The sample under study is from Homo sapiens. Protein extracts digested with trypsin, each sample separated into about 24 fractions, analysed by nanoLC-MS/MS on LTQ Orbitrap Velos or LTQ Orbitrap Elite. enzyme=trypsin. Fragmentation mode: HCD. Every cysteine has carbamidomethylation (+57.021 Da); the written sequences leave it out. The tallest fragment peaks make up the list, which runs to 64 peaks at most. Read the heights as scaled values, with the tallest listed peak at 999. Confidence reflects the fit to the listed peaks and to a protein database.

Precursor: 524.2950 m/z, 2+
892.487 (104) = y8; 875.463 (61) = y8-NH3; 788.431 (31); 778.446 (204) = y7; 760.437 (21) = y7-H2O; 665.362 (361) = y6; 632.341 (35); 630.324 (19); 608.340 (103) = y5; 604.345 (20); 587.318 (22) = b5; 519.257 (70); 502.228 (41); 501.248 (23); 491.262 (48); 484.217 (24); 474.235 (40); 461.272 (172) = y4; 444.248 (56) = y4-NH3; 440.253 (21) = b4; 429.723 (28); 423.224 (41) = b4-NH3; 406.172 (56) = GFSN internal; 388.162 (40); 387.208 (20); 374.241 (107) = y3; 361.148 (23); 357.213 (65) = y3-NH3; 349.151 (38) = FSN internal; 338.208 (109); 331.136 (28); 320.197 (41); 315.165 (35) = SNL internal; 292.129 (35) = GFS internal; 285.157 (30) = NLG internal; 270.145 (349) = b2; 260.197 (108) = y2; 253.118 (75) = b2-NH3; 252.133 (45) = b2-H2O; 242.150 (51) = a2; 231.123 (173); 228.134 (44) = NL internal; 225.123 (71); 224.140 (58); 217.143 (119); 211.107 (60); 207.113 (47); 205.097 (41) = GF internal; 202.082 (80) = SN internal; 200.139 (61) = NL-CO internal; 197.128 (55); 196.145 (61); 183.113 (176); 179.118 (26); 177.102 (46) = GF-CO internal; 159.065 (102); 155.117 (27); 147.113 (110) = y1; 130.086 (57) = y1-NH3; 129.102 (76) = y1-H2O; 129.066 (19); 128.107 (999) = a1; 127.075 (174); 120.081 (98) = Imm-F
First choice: (+42.01)-INLGFSNLK
Chance of being right: 99%
Modifications: acetylation on the N-terminus
Calculated monoisotopic mass: 1046.5760 Da
Matched intensity: 68%
Bonds covered: 8 of 8
From protein: Scavenger receptor cysteine-rich domain-containing protein DMBT1 (DMBT1, Q9UGM3)
Organism: Homo sapiens
Observed mass: 1046.575 Da
Order not fixed by the main ion series: none